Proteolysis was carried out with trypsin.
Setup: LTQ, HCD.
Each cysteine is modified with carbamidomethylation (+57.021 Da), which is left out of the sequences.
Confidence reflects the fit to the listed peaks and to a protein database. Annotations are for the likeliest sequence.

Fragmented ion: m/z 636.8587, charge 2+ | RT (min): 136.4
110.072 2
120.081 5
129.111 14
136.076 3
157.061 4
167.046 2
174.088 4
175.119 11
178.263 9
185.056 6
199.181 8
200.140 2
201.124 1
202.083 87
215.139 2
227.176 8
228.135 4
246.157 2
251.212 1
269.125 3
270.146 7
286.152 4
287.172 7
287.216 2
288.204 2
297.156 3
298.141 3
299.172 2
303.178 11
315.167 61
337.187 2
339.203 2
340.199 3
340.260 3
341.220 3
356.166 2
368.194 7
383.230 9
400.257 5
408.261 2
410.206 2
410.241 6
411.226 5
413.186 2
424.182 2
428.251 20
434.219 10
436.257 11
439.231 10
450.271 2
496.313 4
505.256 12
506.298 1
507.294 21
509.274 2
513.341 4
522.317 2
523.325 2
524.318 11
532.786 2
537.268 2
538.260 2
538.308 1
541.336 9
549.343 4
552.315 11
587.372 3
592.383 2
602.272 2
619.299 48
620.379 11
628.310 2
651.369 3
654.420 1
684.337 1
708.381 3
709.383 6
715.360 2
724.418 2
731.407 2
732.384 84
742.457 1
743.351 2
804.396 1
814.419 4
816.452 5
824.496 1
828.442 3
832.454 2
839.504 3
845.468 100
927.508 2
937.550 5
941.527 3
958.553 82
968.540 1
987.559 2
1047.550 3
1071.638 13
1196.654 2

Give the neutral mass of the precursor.
From (m/z − 1.00728) × 2 we get 1271.703 Da.

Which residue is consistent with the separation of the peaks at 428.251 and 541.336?
The gap amounts to 113.085; the matching residue is leucine or isoleucine (L/I) at residue mass 113.084.

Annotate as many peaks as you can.
y1 175.119
y2 246.157
y3 303.178
y4 434.219
y5 505.256
y6 619.299
y7 732.384
y8 845.468
y9 958.553
y10 1071.638
b2 202.083
b3 315.167
b4 428.251
b5 541.336
b6 654.420
b8 839.504
y3-NH3 286.152
y6-NH3 602.272
y7-NH3 715.360
y8-NH3 828.442
y9-NH3 941.527
b2-NH3 185.056
b3-H2O 297.156
b3-NH3 298.141
b4-H2O 410.241
b4-NH3 411.226
b5-H2O 523.325
a2 174.088
a3 287.172
a4 400.257
a5 513.341
int IL-CO 199.181
int NI-CO 200.140
int IL 227.176
int NI 228.135
int LNA 299.172
int ILL 340.260
int NIL 341.220

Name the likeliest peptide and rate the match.
SNILLLNAMGAR
ID confidence: almost certain, 99%
Lower-ranked matches: n/a

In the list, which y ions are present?
y1, y2, y3, y4, y5, y6, y7, y8, y9 and y10.

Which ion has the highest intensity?
The peak at m/z 845.468 is the ion y8, which here means the last 8 residues (LLNAMGAR), charge 1+.

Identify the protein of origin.
Aspartate carbamoyltransferase catalytic subunit (pyrB, Q2K9P5), residues 174 to 185.

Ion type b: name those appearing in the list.
b2, b3, b4, b5, b6 and b8.